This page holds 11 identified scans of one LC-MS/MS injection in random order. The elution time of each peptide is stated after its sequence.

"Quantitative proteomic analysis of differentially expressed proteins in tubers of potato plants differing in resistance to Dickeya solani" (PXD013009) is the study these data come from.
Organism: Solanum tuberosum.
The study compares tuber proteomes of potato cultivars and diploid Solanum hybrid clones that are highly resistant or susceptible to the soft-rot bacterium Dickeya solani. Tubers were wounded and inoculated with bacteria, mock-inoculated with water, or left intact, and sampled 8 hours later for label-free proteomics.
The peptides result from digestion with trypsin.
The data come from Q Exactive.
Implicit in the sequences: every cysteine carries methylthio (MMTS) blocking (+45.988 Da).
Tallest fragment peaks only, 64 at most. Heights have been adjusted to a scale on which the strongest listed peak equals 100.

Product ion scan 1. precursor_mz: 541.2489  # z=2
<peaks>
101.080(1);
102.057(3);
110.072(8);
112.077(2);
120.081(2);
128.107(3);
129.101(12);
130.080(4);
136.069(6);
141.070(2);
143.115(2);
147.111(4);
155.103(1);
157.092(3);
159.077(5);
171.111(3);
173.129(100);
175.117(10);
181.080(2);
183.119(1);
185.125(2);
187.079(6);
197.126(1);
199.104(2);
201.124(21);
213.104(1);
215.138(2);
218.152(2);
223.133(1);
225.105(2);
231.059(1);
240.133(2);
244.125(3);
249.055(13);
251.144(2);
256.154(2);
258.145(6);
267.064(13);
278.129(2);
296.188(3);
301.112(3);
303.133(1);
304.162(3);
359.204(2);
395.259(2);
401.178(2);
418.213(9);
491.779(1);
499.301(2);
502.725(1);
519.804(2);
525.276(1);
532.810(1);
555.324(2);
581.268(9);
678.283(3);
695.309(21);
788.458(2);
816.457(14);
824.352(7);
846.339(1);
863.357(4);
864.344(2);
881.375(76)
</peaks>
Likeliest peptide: SLGENYNER
Probability: 99%
Not ruled out: none close
Peak assignments: y1 = 175.117, y2 = 304.162, y4 = 581.268, y5 = 695.309, y6 = 824.352, y7 = 881.375, b2 = 201.124, b3 = 258.145, y3-17 = 401.178, y5-17 = 678.283, y7-18 = 863.357, y7-17 = 864.344, b3-18 = 240.133, a2 = 173.129, int(LG) = 171.111, int(GEN) = 301.112
Elution time: 25.8 minutes

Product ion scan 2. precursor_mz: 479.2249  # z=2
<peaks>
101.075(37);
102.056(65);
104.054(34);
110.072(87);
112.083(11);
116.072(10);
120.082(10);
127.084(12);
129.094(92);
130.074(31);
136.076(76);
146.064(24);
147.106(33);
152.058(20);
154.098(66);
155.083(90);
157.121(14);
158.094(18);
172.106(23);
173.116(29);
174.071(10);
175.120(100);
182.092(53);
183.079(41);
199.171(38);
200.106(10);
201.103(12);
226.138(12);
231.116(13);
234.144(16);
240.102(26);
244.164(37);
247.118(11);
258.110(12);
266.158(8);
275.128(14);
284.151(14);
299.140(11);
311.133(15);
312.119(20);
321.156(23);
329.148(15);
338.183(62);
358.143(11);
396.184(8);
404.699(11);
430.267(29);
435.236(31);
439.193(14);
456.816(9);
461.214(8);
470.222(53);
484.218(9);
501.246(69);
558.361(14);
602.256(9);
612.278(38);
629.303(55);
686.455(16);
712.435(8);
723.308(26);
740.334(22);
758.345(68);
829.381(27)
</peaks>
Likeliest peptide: QAEQYYR
Probability: 99%
Not ruled out: none close
Peak assignments: y1 = 175.120, y2 = 338.183, y3 = 501.246, y4 = 629.303, y5 = 758.345, y6 = 829.381, b2 = 200.106, b3 = 329.148, y1-17 = 158.094, y2-17 = 321.156, y3-17 = 484.218, y4-17 = 612.278, y5-18 = 740.334, b2-18 = 182.092, b2-17 = 183.079, b3-18 = 311.133, b3-17 = 312.119, b4-18 = 439.193, b5-18 = 602.256, a2 = 172.106, precursor-18^2 = 470.222, int(EQ) = 258.110, E immonium = 102.056, Y immonium = 136.076
Elution time: 24.1 minutes

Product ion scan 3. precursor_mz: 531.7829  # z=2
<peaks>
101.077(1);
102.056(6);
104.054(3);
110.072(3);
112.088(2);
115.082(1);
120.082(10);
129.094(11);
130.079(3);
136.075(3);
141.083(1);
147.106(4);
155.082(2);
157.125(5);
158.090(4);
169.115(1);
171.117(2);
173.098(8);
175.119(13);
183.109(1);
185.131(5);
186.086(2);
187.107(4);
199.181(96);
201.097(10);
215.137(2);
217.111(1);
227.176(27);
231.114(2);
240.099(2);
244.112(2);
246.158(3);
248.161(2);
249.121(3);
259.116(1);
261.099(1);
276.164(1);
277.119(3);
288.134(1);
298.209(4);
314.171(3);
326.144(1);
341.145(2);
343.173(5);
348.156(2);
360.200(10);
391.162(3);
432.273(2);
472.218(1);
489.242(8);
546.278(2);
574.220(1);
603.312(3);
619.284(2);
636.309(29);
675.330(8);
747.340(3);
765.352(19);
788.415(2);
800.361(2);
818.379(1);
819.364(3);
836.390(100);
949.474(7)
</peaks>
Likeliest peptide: LIAEFENAR
Probability: 99%
Not ruled out: none close
Peak assignments: y1 = 175.119, y2 = 246.158, y3 = 360.200, y4 = 489.242, y5 = 636.309, y6 = 765.352, y7 = 836.390, y8 = 949.474, b2 = 227.176, b3 = 298.209, y1-17 = 158.090, y3-17 = 343.173, y4-17 = 472.218, y5-17 = 619.284, y6-18 = 747.340, y7-18 = 818.379, y7-17 = 819.364, a2 = 199.181, int(NA) = 186.086, int(EF) = 277.119, int(IAE) = 314.171, int(AEF) = 348.156, int(FEN) = 391.162, E immonium = 102.056, R-17 immonium = 112.088, F immonium = 120.082
Elution time: 54.5 minutes

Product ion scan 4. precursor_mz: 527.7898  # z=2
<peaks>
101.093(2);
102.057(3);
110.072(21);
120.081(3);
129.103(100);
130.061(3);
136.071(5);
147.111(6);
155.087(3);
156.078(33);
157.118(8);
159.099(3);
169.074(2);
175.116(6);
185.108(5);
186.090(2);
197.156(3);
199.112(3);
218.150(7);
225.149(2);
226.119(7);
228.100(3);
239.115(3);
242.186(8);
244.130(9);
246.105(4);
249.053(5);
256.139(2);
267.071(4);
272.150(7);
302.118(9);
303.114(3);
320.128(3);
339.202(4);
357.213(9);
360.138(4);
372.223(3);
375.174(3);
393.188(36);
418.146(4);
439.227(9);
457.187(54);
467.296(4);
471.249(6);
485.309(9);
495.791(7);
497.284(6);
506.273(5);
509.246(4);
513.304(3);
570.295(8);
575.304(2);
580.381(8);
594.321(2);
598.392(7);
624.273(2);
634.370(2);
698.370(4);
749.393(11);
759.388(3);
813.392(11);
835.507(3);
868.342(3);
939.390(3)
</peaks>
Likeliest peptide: IKDKIPGM(+15.99)H
Probability: 99%
Not ruled out: none close
Peak assignments: y1 = 156.078, y2 = 303.114, y3 = 360.138, y4 = 457.187, y6 = 698.370, y7 = 813.392, y8^2 = 471.249, b2 = 242.186, b3 = 357.213, b4 = 485.309, b5 = 598.392, y2-64 = 239.115, y4-64 = 393.188, y5-64 = 506.273, y6-64 = 634.370, y7-64 = 749.393, b3-18 = 339.202, b4-18 = 467.296, b5-18 = 580.381, b8-64 = 835.507, precursor-64^2 = 495.791, int(PGM(+15.99)) = 302.118, int(KDK) = 372.223, H immonium = 110.072
Elution time: 23.2 minutes

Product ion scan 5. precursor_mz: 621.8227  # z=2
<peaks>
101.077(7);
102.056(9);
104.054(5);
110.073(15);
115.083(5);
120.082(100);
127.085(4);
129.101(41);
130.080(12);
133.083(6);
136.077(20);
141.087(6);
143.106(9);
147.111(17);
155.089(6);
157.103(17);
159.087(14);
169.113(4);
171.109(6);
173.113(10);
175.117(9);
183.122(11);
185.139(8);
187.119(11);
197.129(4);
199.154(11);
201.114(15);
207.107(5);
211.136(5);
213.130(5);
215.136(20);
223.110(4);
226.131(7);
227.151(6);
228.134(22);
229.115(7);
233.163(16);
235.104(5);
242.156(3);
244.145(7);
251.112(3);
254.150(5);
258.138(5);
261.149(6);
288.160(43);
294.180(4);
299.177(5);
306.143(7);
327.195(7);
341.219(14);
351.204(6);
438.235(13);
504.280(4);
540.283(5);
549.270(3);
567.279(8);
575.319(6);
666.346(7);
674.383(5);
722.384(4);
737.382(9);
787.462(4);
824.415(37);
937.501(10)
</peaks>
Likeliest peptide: ASFISAVESGFK
Probability: 99%
Not ruled out: none close
Peak assignments: y1 = 147.111, y2 = 294.180, y3 = 351.204, y4 = 438.235, y5 = 567.279, y6 = 666.346, y7 = 737.382, y8 = 824.415, y9 = 937.501, b3 = 306.143, y1-18 = 129.101, y5-18 = 549.270, E immonium = 102.056, F immonium = 120.082
Elution time: 101.9 minutes

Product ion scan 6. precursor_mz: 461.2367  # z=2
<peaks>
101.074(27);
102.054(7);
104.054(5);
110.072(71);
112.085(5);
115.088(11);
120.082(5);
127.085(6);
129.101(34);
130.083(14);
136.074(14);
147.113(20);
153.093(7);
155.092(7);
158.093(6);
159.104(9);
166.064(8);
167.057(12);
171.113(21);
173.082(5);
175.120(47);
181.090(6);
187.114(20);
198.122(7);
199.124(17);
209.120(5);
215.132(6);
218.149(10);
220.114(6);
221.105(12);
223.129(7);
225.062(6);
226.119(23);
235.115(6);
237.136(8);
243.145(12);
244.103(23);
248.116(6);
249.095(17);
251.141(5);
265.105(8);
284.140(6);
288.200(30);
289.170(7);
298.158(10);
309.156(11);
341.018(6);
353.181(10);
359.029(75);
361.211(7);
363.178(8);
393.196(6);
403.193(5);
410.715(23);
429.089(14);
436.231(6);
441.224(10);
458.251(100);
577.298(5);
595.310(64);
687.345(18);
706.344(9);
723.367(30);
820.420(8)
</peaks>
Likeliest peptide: TPQHPWR
Probability: 99%
Not ruled out: none close
Peak assignments: y1 = 175.120, y3 = 458.251, y4 = 595.310, y4^2 = 298.158, y5 = 723.367, y6 = 820.420, y6^2 = 410.715, y1-17 = 158.093, y3-17 = 441.224, y4-18 = 577.298, y5-17 = 706.344, b3-18 = 309.156, a2 = 171.113, int(PQ-28) = 198.122, int(PQ) = 226.119, int(PW) = 284.140, int(PQH) = 363.178, H immonium = 110.072
Elution time: 24.4 minutes

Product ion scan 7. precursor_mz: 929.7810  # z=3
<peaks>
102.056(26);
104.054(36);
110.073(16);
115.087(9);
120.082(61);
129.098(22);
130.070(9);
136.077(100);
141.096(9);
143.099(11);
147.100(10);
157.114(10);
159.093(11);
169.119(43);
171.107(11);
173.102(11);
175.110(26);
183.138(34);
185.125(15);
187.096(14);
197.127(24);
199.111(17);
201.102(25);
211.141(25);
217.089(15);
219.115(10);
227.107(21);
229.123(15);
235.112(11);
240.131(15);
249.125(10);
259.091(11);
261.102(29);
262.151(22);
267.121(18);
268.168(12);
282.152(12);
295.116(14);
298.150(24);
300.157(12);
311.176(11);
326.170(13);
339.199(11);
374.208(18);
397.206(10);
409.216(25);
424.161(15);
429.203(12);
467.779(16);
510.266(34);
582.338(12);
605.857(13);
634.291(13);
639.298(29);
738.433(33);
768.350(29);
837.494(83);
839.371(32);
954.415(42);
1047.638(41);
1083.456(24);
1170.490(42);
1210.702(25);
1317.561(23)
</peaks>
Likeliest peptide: LALFHGVVPIYMEFSEDAEETFSR
Probability: 99%
Not ruled out: none close
Peak assignments: y2 = 262.151, y3 = 409.216, y4 = 510.266, y6 = 768.350, y8 = 954.415, y9 = 1083.456, y10 = 1170.490, y11 = 1317.561, b2 = 185.125, b5 = 582.338, b7 = 738.433, b8 = 837.494, b9^2 = 467.779, b10 = 1047.638, b11 = 1210.702, b11^2 = 605.857, b6-18^2 = 311.176, int(VP) = 197.127, int(TF) = 249.125, int(EE) = 259.091, int(PIY) = 374.208, int(PIYME) = 634.291, E immonium = 102.056, M immonium = 104.054, H immonium = 110.073, F immonium = 120.082, Y immonium = 136.077
Elution time: 144.2 minutes

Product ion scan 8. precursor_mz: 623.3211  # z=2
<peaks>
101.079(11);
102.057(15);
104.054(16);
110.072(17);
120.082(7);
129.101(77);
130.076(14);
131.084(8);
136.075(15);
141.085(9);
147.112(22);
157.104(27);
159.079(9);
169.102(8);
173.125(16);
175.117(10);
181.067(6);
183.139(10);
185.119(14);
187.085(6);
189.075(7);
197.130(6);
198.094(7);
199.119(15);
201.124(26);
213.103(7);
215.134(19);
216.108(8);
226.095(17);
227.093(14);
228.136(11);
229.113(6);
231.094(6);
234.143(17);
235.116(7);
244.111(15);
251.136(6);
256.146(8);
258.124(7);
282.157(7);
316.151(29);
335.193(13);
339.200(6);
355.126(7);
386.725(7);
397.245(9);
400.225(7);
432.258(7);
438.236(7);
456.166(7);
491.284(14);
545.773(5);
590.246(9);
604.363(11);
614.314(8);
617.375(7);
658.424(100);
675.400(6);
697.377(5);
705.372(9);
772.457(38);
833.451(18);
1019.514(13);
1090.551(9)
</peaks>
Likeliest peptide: QDETPALGVTSK
Probability: 99%
Not ruled out: none close
Peak assignments: y1 = 147.112, y2 = 234.143, y3 = 335.193, y5 = 491.284, y6 = 604.363, y7 = 675.400, y8 = 772.457, y8^2 = 386.725, y1-18 = 129.101, b3-18 = 355.126, b4-18 = 456.166, precursor-18^2 = 614.314
Elution time: 39.9 minutes

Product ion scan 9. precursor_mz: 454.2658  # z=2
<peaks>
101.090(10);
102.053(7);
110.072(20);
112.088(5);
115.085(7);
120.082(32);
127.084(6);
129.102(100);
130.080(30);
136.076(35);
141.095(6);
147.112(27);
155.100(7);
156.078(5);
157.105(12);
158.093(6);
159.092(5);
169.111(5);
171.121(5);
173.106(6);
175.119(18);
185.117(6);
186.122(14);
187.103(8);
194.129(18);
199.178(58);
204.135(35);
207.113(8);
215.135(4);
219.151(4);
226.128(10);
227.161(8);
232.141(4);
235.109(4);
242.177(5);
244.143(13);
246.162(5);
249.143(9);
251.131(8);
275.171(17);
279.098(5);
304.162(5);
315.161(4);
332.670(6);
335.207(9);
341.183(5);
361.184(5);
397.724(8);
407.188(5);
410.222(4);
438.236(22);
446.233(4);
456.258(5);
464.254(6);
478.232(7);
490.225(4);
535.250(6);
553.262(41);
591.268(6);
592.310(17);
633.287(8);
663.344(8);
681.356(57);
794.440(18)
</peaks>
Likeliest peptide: LLKDYAGK
Probability: 99%
Not ruled out: none close
Peak assignments: y1 = 147.112, y2 = 204.135, y3 = 275.171, y4 = 438.236, y5 = 553.262, y6 = 681.356, y6^2 = 341.183, y7 = 794.440, y7^2 = 397.724, y1-18 = 129.102, y5-18 = 535.250, y6-18 = 663.344, y6-17^2 = 332.670, a2 = 199.178, int(KDYA) = 478.232, Y immonium = 136.076
Elution time: 25.7 minutes

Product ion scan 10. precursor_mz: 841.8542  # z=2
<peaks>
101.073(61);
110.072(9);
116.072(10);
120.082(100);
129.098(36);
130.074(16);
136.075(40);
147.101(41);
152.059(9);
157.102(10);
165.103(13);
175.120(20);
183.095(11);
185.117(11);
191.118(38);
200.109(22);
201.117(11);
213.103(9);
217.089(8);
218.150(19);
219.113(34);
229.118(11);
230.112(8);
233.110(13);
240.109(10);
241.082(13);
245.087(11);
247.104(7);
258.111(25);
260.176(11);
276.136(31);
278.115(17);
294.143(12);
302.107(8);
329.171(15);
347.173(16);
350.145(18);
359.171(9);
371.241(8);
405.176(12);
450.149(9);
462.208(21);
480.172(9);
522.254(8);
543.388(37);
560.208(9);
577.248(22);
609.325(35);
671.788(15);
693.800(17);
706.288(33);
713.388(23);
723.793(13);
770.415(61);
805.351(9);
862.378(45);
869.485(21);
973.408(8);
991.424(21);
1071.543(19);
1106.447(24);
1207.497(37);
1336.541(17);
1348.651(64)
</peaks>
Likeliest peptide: FAQETDEGVEDDEAK
Probability: 99%
Not ruled out: none close
Peak assignments: y2 = 218.150, y5 = 577.248, y6 = 706.288, y7 = 805.351, y8 = 862.378, y9 = 991.424, y11 = 1207.497, b2 = 219.113, b3 = 347.173, b10 = 1106.447, b12 = 1336.541, y9-18 = 973.408, y13-18^2 = 723.793, a2 = 191.118, F immonium = 120.082
Elution time: 34.5 minutes

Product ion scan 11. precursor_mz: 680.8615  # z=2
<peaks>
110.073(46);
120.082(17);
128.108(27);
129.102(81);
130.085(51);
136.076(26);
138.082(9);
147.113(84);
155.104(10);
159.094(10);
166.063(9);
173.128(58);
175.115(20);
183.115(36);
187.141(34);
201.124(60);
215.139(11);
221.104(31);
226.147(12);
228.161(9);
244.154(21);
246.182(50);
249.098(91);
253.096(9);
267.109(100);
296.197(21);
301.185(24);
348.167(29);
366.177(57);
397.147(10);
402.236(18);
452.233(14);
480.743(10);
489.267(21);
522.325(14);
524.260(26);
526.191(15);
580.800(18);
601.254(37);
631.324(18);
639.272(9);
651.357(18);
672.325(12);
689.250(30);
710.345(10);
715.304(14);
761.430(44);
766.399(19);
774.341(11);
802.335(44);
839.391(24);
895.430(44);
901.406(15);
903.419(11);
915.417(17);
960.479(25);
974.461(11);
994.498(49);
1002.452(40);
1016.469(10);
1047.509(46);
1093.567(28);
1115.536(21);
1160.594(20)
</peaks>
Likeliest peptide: VTLSGHDEYIVK
Probability: 99%
Not ruled out: none close
Peak assignments: y1 = 147.113, y2 = 246.182, y4 = 522.325, y6 = 766.399, y7^2 = 452.233, y8 = 960.479, y8^2 = 480.743, y9 = 1047.509, y9^2 = 524.260, y10 = 1160.594, y10^2 = 580.800, y11^2 = 631.324, b2 = 201.124, b7 = 710.345, b8 = 839.391, b9 = 1002.452, b10 = 1115.536, y1-18 = 129.102, y1-17 = 130.085, b2-18 = 183.115, b3-18 = 296.197, a2 = 173.128, a9 = 974.461, int(TL) = 215.139, int(SGHD) = 397.147, H immonium = 110.073, Y immonium = 136.076
Elution time: 48.3 minutes